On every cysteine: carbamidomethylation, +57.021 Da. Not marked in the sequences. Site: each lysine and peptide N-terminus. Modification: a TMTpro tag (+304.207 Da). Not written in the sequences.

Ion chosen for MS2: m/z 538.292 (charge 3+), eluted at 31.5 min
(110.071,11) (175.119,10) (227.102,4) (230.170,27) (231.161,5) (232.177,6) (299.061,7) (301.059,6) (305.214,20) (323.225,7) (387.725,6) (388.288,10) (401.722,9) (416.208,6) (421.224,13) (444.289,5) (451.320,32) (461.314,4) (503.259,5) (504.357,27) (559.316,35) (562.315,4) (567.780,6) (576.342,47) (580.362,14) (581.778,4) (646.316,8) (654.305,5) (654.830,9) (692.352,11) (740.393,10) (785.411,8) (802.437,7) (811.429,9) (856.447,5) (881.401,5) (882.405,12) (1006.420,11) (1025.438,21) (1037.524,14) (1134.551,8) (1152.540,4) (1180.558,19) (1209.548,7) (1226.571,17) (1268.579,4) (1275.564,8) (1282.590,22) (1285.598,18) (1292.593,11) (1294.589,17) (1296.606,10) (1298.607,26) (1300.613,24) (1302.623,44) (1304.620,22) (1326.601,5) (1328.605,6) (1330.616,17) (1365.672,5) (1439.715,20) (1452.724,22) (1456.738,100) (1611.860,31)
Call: RDPEACEK
P(correct): 99%
Elemental formula: C55[13C]14H115N15[15N]4O22S; Cleavages seen: 6 of 7; Source protein: Transducin beta-like protein 3 (Tbl3, Q8C4J7); Location: 691-698; Organism: Mus musculus; Neutral mass: 1611.854 Da; Order not fixed by the main ion series: P3-E4
Peak labels:
231.16  b1^2
305.21  whole tag
401.72  b4^2
451.32  y1
461.31  b1
559.32  b2-NH3
567.78  y7-H2O^2
576.34  b2
580.36  y2
581.78  b7^2
740.39  y3
785.41  b4-NH3
802.44  b4
811.43  y4
856.45  b5-NH3
1037.52  y6
1134.55  y7-H2O

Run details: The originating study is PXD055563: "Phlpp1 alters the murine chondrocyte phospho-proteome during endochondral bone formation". The sample was sourced from Mus musculus. The proteins were cleaved with trypsin. Instrument: Orbitrap Fusion Lumos.